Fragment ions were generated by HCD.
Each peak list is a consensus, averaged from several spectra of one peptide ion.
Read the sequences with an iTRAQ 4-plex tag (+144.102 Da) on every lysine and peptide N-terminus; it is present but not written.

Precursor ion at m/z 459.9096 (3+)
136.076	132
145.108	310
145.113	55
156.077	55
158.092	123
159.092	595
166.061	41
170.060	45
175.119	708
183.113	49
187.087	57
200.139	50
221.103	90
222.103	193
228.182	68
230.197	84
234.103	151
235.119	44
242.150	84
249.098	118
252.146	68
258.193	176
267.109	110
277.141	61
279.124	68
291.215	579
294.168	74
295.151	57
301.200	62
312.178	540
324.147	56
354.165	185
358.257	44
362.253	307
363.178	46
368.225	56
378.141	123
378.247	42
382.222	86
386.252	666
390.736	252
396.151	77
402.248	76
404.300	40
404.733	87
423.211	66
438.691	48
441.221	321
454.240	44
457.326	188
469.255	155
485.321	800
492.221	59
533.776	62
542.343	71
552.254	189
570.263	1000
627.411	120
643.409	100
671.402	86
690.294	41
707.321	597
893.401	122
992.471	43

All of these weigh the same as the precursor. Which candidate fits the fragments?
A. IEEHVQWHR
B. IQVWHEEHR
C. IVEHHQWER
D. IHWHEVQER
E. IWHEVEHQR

Answer: B

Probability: 99%
Annotated peaks:
- 570.263: y4+
- 485.321: b3+
- 175.119: y1+
- 386.252: b2+
- 707.321: y5+
- 159.092: immonium W
- 312.178: y2+
- 441.221: y3+
- 145.108: whole tag
- 552.254: y4-H2O+
- 457.326: a3+
- 354.165: y5++
- 258.193: b1+
- 469.255: b6++
- 158.092: y1-NH3+
- 378.141: int. HEE-H2O
- 893.401: y6+
- 249.098: int. HE-H2O
- 267.109: int. HE
- 643.409: a4+
- 404.733: b5++
- 671.402: b4+
- 230.197: a1+
- 396.151: int. HEE
- 294.168: y2-H2O+
- 423.211: y3-H2O+
- 533.776: b7++
- 295.151: y2-NH3+
- 324.147: int. WH
- 438.691: y6-NH3++
- 454.240: p-NH3+++
- 358.257: a2+
- 992.471: y7+
- 690.294: y5-NH3+